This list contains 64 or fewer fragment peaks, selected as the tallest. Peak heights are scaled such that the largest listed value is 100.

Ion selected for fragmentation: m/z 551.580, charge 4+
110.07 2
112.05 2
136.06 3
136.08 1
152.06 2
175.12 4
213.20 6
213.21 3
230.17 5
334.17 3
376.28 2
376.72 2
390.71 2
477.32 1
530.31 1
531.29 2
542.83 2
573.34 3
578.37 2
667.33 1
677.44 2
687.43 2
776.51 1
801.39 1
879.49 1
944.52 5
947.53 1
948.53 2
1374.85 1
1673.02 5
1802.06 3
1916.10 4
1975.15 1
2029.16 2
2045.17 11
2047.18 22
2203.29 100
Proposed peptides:
- [+229.1629]-AK[+229.1629]ESLK[+229.1629]NVDENIR: 90%
Mods: a TMT 6/10/11-plex tag on the N-terminus, a TMT 6/10/11-plex tag on K2 and a TMT 6/10/11-plex tag on K6
Explained intensity: 58%
Protein: Pinin (PNN, Q9H307)
Residues: 15-27
Annotation:
y1: 175.12
y4: 531.29
b9: 1673.02
b10: 1802.06
b11: 1916.10
parent: 2203.29
tag ion: 230.17

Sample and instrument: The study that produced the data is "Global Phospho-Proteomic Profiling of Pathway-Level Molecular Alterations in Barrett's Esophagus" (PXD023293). organism=Homo sapiens. Sample details: material: esophageal biopsy; multiplexed: Barrett's esophagus, paired adjacent normal and non-Barrett's control biopsies. Enzyme: trypsin. Instrument = Q Exactive HF-X. The peak lists were processed by MaxQuant, which moves fragments of known charge to their 1+ m/z.